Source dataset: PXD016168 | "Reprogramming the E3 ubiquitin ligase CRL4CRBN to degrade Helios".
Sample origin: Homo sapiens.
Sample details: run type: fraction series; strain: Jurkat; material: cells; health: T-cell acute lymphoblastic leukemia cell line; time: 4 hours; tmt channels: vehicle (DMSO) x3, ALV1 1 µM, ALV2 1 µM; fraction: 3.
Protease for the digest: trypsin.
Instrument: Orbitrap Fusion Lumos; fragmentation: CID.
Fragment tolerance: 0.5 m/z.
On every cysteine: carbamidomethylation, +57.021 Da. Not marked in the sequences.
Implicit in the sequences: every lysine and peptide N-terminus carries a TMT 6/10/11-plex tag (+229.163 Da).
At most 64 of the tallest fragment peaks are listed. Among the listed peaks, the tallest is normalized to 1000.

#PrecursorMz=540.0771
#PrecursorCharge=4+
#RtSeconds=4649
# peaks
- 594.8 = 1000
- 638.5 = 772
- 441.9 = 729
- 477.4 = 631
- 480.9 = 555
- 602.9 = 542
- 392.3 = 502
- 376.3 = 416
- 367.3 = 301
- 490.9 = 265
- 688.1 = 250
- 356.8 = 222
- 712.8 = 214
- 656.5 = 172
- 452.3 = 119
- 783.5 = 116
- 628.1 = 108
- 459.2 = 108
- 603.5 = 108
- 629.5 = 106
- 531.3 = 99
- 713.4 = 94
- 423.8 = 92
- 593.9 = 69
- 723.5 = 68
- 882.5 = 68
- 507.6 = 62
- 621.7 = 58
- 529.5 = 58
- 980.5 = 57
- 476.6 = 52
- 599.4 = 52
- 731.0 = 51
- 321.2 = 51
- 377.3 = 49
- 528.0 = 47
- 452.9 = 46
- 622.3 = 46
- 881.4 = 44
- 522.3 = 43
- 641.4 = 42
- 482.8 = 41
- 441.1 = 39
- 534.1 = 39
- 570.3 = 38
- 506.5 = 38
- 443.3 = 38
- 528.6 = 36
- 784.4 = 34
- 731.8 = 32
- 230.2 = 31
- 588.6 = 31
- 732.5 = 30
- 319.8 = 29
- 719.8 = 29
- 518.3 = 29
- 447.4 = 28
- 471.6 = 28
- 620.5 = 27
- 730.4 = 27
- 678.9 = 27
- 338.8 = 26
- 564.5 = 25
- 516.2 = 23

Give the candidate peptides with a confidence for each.
SPGVAAAVAEDGGLKK, high

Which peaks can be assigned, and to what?
  356.8 b6++
  367.3 y2++
  376.3 y1
  377.3 y1 M+1
  392.3 b7++
  423.8 y3++
  441.9 b8++
  452.3 y4++
  459.2 y9+++
  477.4 b9++
  480.9 y5++
  570.3 b4
  602.9 y7++
  628.1 b12++
  629.5 y8-H2O++
  638.5 y8++
  641.4 b5
  656.5 b13++
  688.1 y9++
  712.8 b14++
  723.5 y10++
  783.5 b7
  784.4 b7 M+1
  882.5 b8

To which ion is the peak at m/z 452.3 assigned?
m/z 452.3 is assigned as y4++, that is, the last 4 residues (GLKK), charge 2+.